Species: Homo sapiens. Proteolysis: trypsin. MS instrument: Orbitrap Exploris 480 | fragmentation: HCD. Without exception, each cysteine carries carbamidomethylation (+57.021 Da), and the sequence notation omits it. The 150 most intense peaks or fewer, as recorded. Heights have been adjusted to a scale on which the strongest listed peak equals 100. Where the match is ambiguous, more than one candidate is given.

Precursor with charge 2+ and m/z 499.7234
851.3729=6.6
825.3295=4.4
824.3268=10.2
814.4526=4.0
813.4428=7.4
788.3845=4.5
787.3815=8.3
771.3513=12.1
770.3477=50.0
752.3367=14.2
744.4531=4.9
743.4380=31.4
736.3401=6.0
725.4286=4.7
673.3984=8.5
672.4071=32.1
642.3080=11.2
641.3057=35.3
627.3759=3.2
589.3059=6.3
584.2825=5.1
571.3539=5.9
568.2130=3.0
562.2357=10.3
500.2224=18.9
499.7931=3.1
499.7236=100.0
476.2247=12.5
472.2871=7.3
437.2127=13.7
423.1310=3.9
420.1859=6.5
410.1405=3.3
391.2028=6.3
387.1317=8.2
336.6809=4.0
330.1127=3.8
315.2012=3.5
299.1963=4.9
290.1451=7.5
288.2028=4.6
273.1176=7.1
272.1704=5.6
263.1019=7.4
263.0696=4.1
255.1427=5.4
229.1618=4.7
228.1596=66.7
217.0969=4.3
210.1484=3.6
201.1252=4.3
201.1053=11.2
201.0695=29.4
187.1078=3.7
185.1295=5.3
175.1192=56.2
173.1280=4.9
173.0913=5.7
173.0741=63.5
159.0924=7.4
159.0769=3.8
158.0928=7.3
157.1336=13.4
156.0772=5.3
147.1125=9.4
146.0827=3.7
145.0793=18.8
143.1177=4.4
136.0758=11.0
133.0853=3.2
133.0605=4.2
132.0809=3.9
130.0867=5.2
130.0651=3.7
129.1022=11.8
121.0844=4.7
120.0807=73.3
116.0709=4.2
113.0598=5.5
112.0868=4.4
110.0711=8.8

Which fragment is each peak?
y(1) +R at 175.1192 | y(2) +D at 290.1451 | y(3) +W at 476.2247 | y(4) +I at 589.3059 | y(5) +M(ox) at 736.3401 | y(6) +D at 851.3729 | b(2) +FD at 263.1019 | b(3) +M(ox) at 410.1405 | b(6) +IWD at 824.3268 | y(1)-NH3 at 158.0928 | y(2)-NH3 at 273.1176 | precursor²⁺ at 499.7236 | int DM(ox)IW at 562.2357 | R-NH3 immonium at 112.0868 | F immonium at 120.0807 | W immonium at 159.0924 | F immonium 13C at 121.0844 | precursor²⁺ 13C at 500.2224 | b(6) 13C at 825.3295

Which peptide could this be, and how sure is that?
FDM(ox)IWDR
Probability: 99%

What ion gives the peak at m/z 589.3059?
m/z 589.3059 is identified as y(4), representing the last 4 residues (IWDR), charge 1+.